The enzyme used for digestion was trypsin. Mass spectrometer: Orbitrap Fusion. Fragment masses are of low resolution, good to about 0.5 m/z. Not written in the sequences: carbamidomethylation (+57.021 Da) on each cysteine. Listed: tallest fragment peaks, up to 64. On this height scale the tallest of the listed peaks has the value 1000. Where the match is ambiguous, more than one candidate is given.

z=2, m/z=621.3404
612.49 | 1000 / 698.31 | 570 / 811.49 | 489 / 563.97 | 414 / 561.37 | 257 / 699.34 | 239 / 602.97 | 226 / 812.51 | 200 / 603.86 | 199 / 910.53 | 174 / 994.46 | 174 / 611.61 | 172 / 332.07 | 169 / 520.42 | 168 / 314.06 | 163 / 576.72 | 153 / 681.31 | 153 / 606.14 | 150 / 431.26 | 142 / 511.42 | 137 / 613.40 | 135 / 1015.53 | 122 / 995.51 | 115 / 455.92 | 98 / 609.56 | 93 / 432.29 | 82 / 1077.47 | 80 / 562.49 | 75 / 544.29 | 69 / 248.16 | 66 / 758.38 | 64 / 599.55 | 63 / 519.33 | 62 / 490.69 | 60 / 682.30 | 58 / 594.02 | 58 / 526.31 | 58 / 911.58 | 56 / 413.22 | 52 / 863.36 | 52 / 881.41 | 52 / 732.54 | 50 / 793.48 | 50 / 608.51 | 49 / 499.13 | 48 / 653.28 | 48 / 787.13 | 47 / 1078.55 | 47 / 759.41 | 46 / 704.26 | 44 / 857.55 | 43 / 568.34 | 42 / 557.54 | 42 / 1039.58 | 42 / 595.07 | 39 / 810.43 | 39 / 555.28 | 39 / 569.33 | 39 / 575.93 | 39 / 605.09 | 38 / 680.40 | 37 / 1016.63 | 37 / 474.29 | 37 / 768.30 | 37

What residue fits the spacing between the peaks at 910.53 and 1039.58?
It works out to 129.05, which fits glutamate (E) (residue mass 129.04).

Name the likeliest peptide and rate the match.
1) DSEVLHSLLTK	0.99

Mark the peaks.
612.49 precursor-H2O++, 698.31 y6, 811.49 y7, 563.97 y10++, 561.37 y5, 699.34 y6 isotope, 812.51 y7 isotope, 910.53 y8, 994.46 b9, 332.07 b3, 520.42 y9++, 314.06 b3-H2O, 681.31 b6, 431.26 b4, 511.42 y9-H2O++, 995.51 b9 isotope, 455.92 y8++, 1077.47 b10-H2O, 562.49 y5 isotope, 248.16 y2, 682.30 b6 isotope, 526.31 b5-H2O, 911.58 y8 isotope, 413.22 b4-H2O, 863.36 b8-H2O, 881.41 b8, 793.48 y7-H2O, 653.28 a6, 1078.55 b10-H2O isotope, 1039.58 y9, 680.40 y6-H2O, 474.29 y4, 768.30 b7